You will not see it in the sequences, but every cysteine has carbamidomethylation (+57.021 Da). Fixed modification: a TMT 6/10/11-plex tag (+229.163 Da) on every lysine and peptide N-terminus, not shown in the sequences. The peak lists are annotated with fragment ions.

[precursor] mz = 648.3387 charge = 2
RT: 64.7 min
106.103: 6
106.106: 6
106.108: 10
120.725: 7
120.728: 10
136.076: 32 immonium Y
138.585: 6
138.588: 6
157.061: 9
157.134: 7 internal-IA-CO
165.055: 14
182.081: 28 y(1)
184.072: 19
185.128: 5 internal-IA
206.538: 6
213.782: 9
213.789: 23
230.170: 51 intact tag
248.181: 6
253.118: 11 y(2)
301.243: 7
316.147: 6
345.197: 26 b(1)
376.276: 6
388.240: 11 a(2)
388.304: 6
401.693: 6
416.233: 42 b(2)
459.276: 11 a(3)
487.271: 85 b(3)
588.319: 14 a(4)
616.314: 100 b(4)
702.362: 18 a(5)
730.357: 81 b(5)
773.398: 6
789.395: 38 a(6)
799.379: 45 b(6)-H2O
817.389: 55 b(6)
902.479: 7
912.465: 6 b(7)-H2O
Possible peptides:
1. DAAENSLIAY: confident
PTMs: only the fixed ones | Theoretical neutral mass: 1294.6608 Da | Mass error: +1.6 ppm | Intensity explained: 79% | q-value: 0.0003 | Observed mass: 1294.663 Da | Peptide ends: one end was not made by the enzyme | Order not fixed by the main ion series: none

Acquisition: The sample was taken from Drosophila melanogaster. Sample conditions: material: whole embryos; time: 3-5 h after egg laying (post-MZT); extract: iPOND streptavidin pull-down of EdU-labelled nascent chromatin; multiplexed conditions: EdU pulse and thymidine chase replicates. Digestion was done with trypsin. The fragments were produced by HCD.